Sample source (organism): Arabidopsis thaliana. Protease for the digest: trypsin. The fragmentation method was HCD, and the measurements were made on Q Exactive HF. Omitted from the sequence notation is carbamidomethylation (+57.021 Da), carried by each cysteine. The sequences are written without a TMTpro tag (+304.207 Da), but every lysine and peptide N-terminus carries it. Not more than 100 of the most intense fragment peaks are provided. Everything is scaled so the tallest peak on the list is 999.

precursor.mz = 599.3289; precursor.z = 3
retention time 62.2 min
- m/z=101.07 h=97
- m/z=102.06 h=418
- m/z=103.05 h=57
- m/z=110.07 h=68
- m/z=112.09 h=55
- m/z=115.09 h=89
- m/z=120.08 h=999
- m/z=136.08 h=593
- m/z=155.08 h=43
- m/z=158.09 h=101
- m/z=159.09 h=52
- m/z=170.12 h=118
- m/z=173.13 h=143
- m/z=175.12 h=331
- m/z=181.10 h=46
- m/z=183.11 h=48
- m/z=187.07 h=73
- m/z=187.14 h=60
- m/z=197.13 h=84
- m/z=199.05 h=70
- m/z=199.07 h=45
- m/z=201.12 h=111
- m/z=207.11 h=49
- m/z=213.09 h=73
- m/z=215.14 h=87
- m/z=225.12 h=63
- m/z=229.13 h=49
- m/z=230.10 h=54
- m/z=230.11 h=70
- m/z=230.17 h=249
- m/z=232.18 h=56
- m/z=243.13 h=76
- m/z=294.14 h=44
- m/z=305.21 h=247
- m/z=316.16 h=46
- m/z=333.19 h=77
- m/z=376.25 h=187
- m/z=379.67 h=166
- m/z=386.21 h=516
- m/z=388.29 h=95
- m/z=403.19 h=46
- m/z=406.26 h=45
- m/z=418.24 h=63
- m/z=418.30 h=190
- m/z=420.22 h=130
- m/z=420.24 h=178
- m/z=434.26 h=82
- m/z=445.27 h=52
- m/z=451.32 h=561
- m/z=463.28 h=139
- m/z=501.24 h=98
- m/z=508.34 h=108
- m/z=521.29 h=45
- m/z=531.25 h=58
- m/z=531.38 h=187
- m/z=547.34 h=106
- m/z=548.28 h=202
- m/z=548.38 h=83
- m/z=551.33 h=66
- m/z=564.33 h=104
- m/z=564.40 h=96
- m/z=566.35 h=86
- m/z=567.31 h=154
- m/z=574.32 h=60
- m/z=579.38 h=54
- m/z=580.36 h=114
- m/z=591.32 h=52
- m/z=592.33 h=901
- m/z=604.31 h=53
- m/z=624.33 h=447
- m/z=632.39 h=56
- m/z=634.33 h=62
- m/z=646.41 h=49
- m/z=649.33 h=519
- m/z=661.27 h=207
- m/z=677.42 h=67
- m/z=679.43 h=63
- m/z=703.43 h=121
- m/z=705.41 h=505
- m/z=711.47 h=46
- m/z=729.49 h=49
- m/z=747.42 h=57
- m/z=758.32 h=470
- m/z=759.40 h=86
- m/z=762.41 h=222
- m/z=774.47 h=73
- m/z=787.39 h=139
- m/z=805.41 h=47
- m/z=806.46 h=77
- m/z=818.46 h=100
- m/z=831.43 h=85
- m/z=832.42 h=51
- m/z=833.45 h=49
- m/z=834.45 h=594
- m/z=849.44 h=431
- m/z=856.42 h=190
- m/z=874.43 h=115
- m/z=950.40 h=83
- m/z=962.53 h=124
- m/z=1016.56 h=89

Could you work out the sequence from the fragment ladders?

The neutral mass calculated from the precursor m/z 599.3289 and charge 3+ is 1794.965 Da.

In the y series, reading runs from the C-terminus and begins at water plus a proton (19.018):
y1 175.12: +156.10 = R
y3 333.19: +158.07 = a gap (could be A + S, or G + T, in either order)
y4 420.22: +87.03 = S
y5 548.28: +128.06 = Q
y6 649.33: +101.05 = T
y7 762.41: +113.08 = L/I
y8 849.44: +87.03 = S
y9 962.53: +113.09 = L/I
End of the y ladder to MH+: 833.44 = a stretch of undetermined residues

Here is the b series, read from the N-terminus and starting from a proton (1.007):
b1 376.25: +375.24 = A with the terminal +304.21
b2 463.28: +87.03 = S
b3 592.33: +129.05 = E
b4 705.41: +113.08 = L/I
b5 834.45: +129.04 = E

Partial sequence: ASELELSLTQS<gap 158.07>R. L = Leu or Ile.

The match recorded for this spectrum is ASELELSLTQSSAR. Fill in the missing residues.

SA weighs 158.069, for the gap of 158.07.
The whole peptide comes to 1794.965 Da, against 1794.965 measured.

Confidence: almost certain, 99%
Labelled peaks: [(101.07, "imm Q"), (102.06, "imm E"), (112.09, "imm R-NH3"), (158.09, "y1-NH3"), (175.12, "y1"), (229.13, "y2-NH3"), (305.21, "tag ion"), (316.16, "y3-NH3"), (333.19, "y3"), (376.25, "b1"), (403.19, "y4-NH3"), (420.22, "y4"), (445.27, "b2-H2O"), (463.28, "b2"), (531.25, "y5-NH3"), (548.28, "y5"), (564.33, "a3"), (574.32, "b3-H2O"), (592.33, "b3"), (649.33, "y6"), (677.42, "a4"), (705.41, "b4"), (762.41, "y7"), (806.46, "a5"), (831.43, "y8-H2O"), (834.45, "b5"), (849.44, "y8"), (962.53, "y9"), (1016.56, "b7-H2O")]